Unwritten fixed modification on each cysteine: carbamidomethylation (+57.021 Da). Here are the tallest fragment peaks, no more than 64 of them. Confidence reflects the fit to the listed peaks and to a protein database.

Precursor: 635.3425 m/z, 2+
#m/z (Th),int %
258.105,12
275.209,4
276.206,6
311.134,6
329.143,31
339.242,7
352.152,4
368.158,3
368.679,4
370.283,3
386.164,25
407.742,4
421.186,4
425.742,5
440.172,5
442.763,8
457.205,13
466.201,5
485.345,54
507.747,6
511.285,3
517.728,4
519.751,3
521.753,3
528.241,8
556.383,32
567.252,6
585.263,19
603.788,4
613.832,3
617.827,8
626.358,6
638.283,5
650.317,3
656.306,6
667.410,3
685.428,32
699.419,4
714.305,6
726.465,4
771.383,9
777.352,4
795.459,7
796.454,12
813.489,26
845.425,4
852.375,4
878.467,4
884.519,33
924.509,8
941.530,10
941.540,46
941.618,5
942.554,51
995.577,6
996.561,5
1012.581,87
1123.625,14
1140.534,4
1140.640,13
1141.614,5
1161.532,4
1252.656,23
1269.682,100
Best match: (ac)-SQAGAQEAPIKK
Estimated confidence: secure, 99%
Mods: acetylation on the N-terminus | Elemental formula: C54H92N16O19 | Precursor mass error: -1.6 ppm | Explained intensity: 71% | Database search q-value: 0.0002 | Precursor neutral mass: 1268.670 Da
Annotation: b_2 = 258.105 | y_2 = 275.209 | b_3-H2O = 311.134 | b_3 = 329.143 | int(PIK) = 339.242 | b_4-H2O = 368.158 | y_3-H2O = 370.283 | b_4 = 386.164 | b_5-NH3 = 440.172 | y_8++ = 442.763 | b_5 = 457.205 | y_4 = 485.345 | y_5 = 556.383 | b_6-H2O = 567.252 | b_6 = 585.263 | y_6-H2O = 667.410 | y_6 = 685.428 | b_7 = 714.305 | y_7-NH3 = 796.454 | y_7 = 813.489 | y_8 = 884.519 | y_9-NH3 = 924.509 | y_9 = 941.540 | y_10 = 1012.581 | y_11-NH3 = 1123.625 | y_11 = 1140.640 | parent = 1269.682

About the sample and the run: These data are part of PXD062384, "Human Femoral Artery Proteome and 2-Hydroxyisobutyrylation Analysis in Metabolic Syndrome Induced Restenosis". Sample from Homo sapiens. The enzyme used for digestion was trypsin. Tandem mass spectra were obtained on timsTOF Pro. Fragment peaks have been charge-reduced to 1+ wherever their charge could be determined.